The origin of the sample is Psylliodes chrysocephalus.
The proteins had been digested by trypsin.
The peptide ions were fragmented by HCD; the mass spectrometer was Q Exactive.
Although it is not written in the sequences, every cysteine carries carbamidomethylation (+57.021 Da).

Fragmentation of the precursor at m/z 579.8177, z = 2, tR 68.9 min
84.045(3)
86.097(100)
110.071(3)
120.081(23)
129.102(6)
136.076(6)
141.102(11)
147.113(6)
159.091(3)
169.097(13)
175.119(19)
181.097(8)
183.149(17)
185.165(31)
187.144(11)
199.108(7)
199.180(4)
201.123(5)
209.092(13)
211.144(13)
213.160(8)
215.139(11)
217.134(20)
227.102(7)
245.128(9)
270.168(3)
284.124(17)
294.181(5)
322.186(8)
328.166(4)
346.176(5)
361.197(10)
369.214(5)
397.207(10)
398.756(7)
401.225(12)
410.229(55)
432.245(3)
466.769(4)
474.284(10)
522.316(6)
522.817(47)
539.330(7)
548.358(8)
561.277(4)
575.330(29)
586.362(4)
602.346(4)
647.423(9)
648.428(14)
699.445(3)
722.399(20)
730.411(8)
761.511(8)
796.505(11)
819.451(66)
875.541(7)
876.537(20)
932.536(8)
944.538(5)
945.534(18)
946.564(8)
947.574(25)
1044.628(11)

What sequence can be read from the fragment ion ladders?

A neutral mass of 1157.621 Da follows from the precursor at m/z 579.8177 with charge 2+.

y ladder as read from the C-terminus, with water plus a proton (19.018) as the base:
y1 175.119: +156.101 = R
y2 361.197: +186.078 = W
y3 474.284: +113.087 = L/I
y4 575.330: +101.046 = T
y5 722.399: +147.069 = F
y6 819.451: +97.052 = P
y7 932.536: +113.085 = L/I
Last y ion to whole peptide (MH+): 226.09 = possibly E + P (order not shown)

Sequence with mass gaps: [226.09 Da]LPFTLWR. L = Leu or Ile.

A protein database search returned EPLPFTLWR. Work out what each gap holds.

EP accounts for the 226.09 gap (calc. 226.095).
The whole peptide comes to 1157.623 Da, against 1157.621 measured.

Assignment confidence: 0.99
Ions assigned:
- immonium E-H2O, 84.045
- immonium L/I, 86.097
- immonium F, 120.081
- immonium W, 159.091
- y1, 175.119
- internal TL-CO, 187.144
- a2, 199.108
- b2-H2O, 209.092
- internal TL, 215.139
- internal PF-CO, 217.134
- b2, 227.102
- internal PF, 245.128
- internal PFT-H2O, 328.166
- internal PFT, 346.176
- y2, 361.197
- y6-H2O++, 401.225
- y6++, 410.229
- y7++, 466.769
- y3, 474.284
- y4, 575.330
- y5, 722.399
- y6, 819.451
- y7, 932.536
Further peaks fit a co-eluting peptide: IPADIVFIIR, 2+, precursor 578.86. Ions: b2 211.144, b4 397.207, y4 548.358, y5 647.423, y7 875.541